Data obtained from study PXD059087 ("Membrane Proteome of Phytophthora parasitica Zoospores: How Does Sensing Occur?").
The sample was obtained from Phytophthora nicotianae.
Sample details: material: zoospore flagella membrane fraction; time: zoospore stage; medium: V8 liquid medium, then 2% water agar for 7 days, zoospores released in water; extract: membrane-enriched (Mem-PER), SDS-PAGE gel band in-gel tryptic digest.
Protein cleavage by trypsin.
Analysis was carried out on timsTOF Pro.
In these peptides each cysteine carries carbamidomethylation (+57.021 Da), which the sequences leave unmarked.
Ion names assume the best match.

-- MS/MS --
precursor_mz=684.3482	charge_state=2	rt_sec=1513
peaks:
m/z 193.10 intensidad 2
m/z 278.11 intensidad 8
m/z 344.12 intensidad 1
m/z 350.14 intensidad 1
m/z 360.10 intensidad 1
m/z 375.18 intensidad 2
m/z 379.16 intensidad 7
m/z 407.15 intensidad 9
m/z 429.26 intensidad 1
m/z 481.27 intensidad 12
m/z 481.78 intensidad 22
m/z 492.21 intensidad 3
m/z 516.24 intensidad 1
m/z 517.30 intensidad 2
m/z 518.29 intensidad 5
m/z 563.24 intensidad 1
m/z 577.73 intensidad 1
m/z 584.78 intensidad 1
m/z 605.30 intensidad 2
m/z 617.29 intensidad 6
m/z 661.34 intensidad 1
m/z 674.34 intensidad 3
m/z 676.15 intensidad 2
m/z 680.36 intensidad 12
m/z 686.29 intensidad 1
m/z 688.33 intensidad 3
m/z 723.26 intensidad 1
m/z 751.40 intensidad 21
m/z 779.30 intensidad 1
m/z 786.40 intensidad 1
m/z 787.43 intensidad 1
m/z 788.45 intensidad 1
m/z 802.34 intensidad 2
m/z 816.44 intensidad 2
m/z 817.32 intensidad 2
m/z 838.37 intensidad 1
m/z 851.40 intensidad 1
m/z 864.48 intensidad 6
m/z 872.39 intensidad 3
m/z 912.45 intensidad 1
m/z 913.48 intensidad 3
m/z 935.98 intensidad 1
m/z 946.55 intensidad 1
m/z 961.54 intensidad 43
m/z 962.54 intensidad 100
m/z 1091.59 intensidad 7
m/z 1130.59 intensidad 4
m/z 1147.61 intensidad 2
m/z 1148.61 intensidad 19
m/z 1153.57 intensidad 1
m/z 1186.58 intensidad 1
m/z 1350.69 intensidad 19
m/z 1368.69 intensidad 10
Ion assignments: {"y5": 517.30, "y6 +Y": 680.36, "y7 +A": 751.40, "y8 +I": 864.48, "y9 +P": 961.54, "y9++": 481.27, "y11 +GE": 1147.61, "b3 +GYG": 278.11, "b4 +E": 407.15, "b6 +PI": 617.29, "b7 +A": 688.33, "b8 +Y": 851.40, "y11-NH3": 1130.59, "a2": 193.10, "a4": 379.16}
Shortlist: {"GYGEPIAYEGALK": 0.99}
Elemental formula: C63H94N14O20 | Precursor mass error: +3.6 ppm | Share of listed intensity explained: 37% | Backbone bonds with an ion: 7 of 12 | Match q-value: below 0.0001 | Measured neutral mass: 1366.682 Da